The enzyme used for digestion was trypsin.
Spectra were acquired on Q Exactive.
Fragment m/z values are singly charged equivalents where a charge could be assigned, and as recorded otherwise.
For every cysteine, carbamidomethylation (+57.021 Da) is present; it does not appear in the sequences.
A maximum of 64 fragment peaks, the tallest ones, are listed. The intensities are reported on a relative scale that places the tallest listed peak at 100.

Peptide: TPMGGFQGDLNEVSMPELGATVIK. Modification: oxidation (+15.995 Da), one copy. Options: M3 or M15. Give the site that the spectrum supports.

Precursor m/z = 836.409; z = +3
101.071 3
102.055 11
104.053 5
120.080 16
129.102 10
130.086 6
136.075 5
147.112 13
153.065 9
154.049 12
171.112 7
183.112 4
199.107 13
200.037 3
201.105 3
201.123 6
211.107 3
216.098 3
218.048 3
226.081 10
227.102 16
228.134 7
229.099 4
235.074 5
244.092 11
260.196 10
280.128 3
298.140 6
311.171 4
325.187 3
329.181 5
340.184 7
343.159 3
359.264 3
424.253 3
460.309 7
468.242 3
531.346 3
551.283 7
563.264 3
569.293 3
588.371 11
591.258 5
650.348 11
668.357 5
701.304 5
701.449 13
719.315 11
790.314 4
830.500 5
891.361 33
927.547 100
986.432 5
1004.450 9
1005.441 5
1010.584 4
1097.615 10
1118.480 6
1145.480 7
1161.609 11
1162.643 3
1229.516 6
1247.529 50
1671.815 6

The site of modification is M15; the peptide is TPMGGFQGDLNEVSM[Oxidation]PELGATVIK. The ion evidence from b9 at 891.361, y11 at 1161.609 and b12 at 1247.529 matches a modified M15 and not a modification on M3.

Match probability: 0.99
Peaks accounted for: {"101.071": "imm Q", "102.055": "imm E", "104.053": "imm M", "120.080": "imm F", "129.102": "y1-H2O", "130.086": "y1-NH3", "147.112": "y1", "171.112": "a2", "183.112": "int. TV-H2O", "199.107": "b2", "201.105": "int. PM-CO", "201.123": "int. TV", "216.098": "int. NE-CO", "226.081": "int. NE-H2O", "227.102": "int. PE", "228.134": "int. LN", "229.099": "int. PM", "235.074": "int. SM[Oxidation]", "244.092": "int. NE", "260.196": "y2", "329.181": "int. GATV", "340.184": "int. PEL", "343.159": "int. DLN", "359.264": "y3", "460.309": "y4", "468.242": "int. PELGA", "531.346": "y5", "563.264": "a6", "569.293": "int. PELGAT", "588.371": "y6", "591.258": "b6", "701.304": "b7-H2O", "701.449": "y7", "719.315": "b7", "830.500": "y8", "891.361": "b9", "927.547": "y9", "986.432": "b10-H2O", "1004.450": "b10", "1010.584": "y10-CH4SO", "1097.615": "y11-CH4SO", "1118.480": "b11", "1161.609": "y11", "1229.516": "b12-H2O", "1247.529": "b12"}